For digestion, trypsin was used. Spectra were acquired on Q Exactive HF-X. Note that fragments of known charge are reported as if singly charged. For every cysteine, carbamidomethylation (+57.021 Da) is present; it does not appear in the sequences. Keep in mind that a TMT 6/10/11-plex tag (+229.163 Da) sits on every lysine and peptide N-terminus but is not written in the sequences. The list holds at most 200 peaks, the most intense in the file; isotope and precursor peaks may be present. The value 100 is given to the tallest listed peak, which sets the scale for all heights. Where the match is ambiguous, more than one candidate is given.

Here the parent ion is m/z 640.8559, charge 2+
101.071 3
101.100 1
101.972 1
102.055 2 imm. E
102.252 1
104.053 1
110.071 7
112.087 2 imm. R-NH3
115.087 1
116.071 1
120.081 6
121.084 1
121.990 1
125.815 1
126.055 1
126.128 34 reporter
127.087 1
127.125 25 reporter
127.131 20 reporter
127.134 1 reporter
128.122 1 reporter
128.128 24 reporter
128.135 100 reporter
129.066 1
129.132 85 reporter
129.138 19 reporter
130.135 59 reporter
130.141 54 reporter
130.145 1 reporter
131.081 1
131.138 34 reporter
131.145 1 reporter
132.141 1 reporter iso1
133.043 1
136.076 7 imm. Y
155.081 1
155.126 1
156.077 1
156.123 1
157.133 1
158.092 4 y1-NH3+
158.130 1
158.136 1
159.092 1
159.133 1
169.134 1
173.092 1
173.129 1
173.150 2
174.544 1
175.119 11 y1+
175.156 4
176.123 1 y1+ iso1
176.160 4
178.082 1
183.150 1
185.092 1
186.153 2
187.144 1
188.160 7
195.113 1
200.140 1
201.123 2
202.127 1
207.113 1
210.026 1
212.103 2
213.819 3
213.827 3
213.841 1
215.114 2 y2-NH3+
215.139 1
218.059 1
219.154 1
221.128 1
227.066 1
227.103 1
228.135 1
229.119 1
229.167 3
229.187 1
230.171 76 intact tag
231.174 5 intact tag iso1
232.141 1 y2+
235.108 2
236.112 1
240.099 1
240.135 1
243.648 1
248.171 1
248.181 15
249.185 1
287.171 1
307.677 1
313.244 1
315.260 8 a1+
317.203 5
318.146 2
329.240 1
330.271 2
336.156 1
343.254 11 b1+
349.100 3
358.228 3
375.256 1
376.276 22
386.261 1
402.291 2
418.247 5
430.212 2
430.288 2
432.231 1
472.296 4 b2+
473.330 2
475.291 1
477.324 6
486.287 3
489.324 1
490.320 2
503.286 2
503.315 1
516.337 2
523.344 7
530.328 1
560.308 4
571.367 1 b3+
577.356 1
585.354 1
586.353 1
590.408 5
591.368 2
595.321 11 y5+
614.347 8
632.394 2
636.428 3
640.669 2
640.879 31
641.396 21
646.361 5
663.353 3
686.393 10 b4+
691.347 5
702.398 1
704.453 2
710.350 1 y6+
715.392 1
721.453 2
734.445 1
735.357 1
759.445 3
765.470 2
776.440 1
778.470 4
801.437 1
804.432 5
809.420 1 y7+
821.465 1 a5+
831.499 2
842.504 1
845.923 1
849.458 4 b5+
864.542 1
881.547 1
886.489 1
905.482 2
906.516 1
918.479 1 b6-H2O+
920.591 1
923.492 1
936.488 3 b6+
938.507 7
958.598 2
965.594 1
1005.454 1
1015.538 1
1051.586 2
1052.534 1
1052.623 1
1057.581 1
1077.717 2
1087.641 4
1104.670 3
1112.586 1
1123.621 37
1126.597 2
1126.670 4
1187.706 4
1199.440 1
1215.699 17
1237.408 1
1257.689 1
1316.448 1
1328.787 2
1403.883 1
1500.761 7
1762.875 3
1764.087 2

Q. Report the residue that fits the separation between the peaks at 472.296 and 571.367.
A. Gap 99.071: valine (V), residue mass 99.068.

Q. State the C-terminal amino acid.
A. Residue: arginine (R).

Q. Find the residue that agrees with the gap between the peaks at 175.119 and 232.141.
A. The gap equals 57.022 and corresponds to glycine (G), which has a residue mass of 57.021.

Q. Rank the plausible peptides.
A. LEVDYSIGR
Match confidence: 0.99
Could also be: nothing close

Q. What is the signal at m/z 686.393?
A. The ion b4+ accounts for m/z 686.393: the first 4 residues (LEVD), charge 1+.

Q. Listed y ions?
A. y1, y2, y5, y6 and y7.

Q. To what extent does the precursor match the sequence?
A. The m/z calculates to 640.8560, so the error is -0.2 ppm.

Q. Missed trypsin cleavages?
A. Zero.